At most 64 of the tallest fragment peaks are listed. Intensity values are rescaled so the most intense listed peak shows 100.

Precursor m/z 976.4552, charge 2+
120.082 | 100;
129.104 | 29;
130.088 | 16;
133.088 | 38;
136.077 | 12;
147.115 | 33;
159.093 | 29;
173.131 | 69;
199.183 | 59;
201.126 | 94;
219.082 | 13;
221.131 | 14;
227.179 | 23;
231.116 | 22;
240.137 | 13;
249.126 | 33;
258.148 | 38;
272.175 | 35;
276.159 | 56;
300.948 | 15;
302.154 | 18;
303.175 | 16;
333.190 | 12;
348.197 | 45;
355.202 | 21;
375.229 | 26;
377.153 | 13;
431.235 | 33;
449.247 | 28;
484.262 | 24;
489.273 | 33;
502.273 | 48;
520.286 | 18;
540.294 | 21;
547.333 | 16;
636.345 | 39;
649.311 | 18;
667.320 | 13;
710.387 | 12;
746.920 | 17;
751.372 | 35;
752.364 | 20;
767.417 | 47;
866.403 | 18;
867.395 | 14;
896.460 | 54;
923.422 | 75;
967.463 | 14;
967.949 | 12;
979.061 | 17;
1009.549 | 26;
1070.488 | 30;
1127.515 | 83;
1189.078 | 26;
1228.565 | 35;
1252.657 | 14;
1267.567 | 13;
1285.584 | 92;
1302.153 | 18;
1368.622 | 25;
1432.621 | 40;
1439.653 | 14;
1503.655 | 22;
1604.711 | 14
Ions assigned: y1 +K 147.115 | y2 +E 276.159 | y3 +V 375.229 | y4 +N 489.273 | y5 +F 636.345 | y6 +D 751.372 | y7 +D 866.403 | y8 +G 923.422 | y9 +F 1070.488 | y10 +G 1127.515 | y11 +T 1228.565 | y12 +G 1285.584 | y13 +M[+15.9949] 1432.621 | y14 +A 1503.655 | y15 +T 1604.711 | b2 +SL 201.126 | b3 +F 348.197 | b4 +T 449.247 | b5 +A 520.286 | b6 +M[+15.9949] 667.320 | y1-H2O 129.104 | y1-NH3 130.088 | y2-H2O 258.148 | y12-H2O 1267.567 | y13-CH4SO 1368.622 | y14-CH4SO 1439.653 | y16-H2O++ 867.395 | b4-H2O 431.235 | b5-H2O 502.273 | b6-H2O 649.311 | a2 173.131 | precursor-NH3++ 967.949 | internal AM[+15.9949] 219.082 | internal FT-CO 221.131 | internal FT-H2O 231.116 | internal FT 249.126 | internal DFN 377.153 | imm F 120.082
Top hit: SLFTAM[+15.9949]GTGFGDDFNVEK (prob. 0.99)
Molecular formula: C86H126N20O30S
Theoretical neutral mass: 1950.8669 Da
Precursor mass error: +14.8 ppm
Intensity explained: 69%
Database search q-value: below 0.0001
Neutral mass: 1950.896 Da
Order not fixed by the main ion series: S1-L2

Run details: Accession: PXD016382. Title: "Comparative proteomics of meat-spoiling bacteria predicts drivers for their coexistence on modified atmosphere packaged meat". Five meat-spoiling bacteria (Brochothrix thermosphacta and four lactic acid bacteria of the genera Carnobacterium and Leuconostoc) were grown in a meat simulation medium under constant aeration with air, 100% N2, 30% CO2/70% O2 or 30% CO2/70% N2. The study asks how oxygen and carbon dioxide reshape each species' proteome, using label-free quantitative proteomics of exponential-phase cells from triplicate cultures. Cleavage enzyme: trypsin. Acquired on Q Exactive HF-X with HCD.